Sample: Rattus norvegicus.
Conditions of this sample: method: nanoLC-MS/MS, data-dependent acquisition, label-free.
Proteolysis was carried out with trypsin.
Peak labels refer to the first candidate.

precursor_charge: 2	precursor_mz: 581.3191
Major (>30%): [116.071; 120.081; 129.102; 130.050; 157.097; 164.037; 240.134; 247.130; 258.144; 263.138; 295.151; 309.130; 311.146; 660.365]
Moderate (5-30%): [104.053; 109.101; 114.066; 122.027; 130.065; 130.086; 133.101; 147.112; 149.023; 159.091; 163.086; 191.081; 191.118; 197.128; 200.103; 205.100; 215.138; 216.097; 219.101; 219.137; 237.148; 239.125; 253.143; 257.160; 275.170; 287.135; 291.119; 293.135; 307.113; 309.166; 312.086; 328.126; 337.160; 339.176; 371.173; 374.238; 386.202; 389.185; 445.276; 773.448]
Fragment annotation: 147.112 is y1 | 275.170 is y2 | 374.238 is y3 | 445.276 is y4 | 660.365 is y6 | 773.448 is y7 | 157.097 is b1 | 258.144 is b2 | 389.185 is b3 | 130.086 is y1-NH3 | 257.160 is y2-H2O | 240.134 is b2-H2O | 371.173 is b3-H2O | 129.102 is a1 | 287.135 is int. SQA | 386.202 is int. SQAV | 104.053 is imm M
Leading candidate: [+43.0058]-LTMLSQAVQK
Reliability: 0.85
PTMs: carbamylation on the N-terminus
Formula: C49H88N14O16S
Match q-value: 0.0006
From protein: Glycosylation-dependent cell adhesion molecule 1 (Glycam1, Q04807)
Location: 111-120
Neutral mass: 1160.624 Da